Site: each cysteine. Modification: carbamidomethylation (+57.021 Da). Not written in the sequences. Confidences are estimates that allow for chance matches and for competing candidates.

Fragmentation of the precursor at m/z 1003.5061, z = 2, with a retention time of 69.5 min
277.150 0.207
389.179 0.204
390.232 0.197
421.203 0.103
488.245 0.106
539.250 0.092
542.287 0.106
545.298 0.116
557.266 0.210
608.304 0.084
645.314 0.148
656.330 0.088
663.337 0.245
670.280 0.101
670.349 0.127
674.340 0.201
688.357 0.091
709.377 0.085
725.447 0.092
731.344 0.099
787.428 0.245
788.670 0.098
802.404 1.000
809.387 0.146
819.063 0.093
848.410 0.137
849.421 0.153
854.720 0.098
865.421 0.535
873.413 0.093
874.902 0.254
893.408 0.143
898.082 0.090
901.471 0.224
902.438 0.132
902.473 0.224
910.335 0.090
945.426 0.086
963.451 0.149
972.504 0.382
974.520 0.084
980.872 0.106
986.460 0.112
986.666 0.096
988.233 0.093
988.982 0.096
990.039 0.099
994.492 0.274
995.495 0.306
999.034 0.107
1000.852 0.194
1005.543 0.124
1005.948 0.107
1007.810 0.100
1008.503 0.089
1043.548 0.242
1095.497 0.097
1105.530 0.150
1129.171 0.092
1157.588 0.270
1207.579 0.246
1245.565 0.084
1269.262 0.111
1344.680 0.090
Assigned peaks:
- y4, 545.298
- y5 +E, 674.340
- y6 +L, 787.428
- y7 +N, 901.471
- y8 +A, 972.504
- y9 +A, 1043.548
- y10 +N, 1157.588
- y15^2+, 865.421
- b2 +LY, 277.150
- b3 +L, 390.232
- b6 +GSE, 663.337
- b7 +W, 849.421
- b8 +N, 963.451
- b10 +AA, 1105.530
- y5-18, 656.330
- b6-18, 645.314
- precursor-18^2+, 994.492
- internal-YLGS, 421.203
- y7 iso1, 902.473
Putative IDs:
#1 LYLGSEWNAANLEELQR, probability 99%
Monoisotopic mass: 2004.9905 Da; Mass error: +3.6 ppm; Share of listed intensity explained: 40%; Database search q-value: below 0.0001; Taxon: Homo sapiens; Measured neutral mass: 2004.998 Da

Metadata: Origin (species): Homo sapiens. Digestion was done with trypsin. Instrument of acquisition: autoflex.